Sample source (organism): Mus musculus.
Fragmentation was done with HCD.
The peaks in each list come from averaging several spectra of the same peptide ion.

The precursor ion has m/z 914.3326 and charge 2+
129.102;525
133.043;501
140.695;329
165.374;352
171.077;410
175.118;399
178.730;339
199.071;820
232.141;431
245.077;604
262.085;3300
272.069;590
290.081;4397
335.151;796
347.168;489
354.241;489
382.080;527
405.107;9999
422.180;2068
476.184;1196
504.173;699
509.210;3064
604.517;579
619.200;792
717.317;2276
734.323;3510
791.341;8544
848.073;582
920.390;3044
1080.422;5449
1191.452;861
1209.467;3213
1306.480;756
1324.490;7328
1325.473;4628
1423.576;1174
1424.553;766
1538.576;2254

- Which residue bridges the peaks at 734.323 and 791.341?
  The observed gap, 57.018, agrees with the residue mass of glycine (G), 57.021.

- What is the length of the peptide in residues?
  The peptide has 15 residues.

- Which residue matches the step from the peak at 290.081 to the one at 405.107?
  The observed gap, 115.026, agrees with the residue mass of aspartate (D), 115.027.

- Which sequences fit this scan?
  C(cam)EDVDEC(cam)EGPQSSC(cam)R
ID confidence: secure, 99%

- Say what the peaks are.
  175.118 = y1 | 335.151 = y2 | 422.180 = y3 | 509.210 = y4 | 734.323 = y6 | 791.341 = y7 | 920.390 = y8 | 1080.422 = y9 | 1209.467 = y10 | 1324.490 = y11 | 1423.576 = y12 | 1538.576 = y13 | 290.081 = b2 | 405.107 = b3 | 504.173 = b4 | 619.200 = b5 | 1191.452 = y10-H2O | 1306.480 = y11-H2O | 272.069 = b2-H2O | 133.043 = a1 | 262.085 = a2 | 476.184 = a4 | 245.077 = internal-ED | 1325.473 = y11 iso1

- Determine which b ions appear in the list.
  b2, b3, b4 and b5.